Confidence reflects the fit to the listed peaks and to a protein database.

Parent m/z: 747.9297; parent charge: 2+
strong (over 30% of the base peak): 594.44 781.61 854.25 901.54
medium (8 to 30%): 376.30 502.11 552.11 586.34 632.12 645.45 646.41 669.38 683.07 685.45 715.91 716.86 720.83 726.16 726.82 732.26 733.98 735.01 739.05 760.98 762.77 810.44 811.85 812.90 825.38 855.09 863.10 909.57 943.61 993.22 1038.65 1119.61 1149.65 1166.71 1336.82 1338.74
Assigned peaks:
376.30 y1
594.44 y3
810.44 y5
909.57 y6
1038.65 y7
1166.71 y8
586.34 b3
685.45 b4
901.54 b6
1119.61 b8
1149.65 y8-NH3
739.05 p-H2O(2+)
Likeliest peptide: [TMT6plex]-VQEVTDFAK[TMT6plex]
ID confidence: 0.99
Monoisotopic mass: 1493.8495 Da
Error: -3.1 ppm
Matched intensity: 36%
Species: Rattus norvegicus
Neutral mass: 1493.845 Da
Stretches of unproven order: T5-D6, F7-A8

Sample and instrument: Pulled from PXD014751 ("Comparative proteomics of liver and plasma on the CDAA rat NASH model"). Derived from Rattus norvegicus. Digestion enzyme: trypsin. Mass spectrometer Orbitrap Fusion Lumos, fragmentation CID. Fragment masses are of low resolution, good to about 0.5 m/z.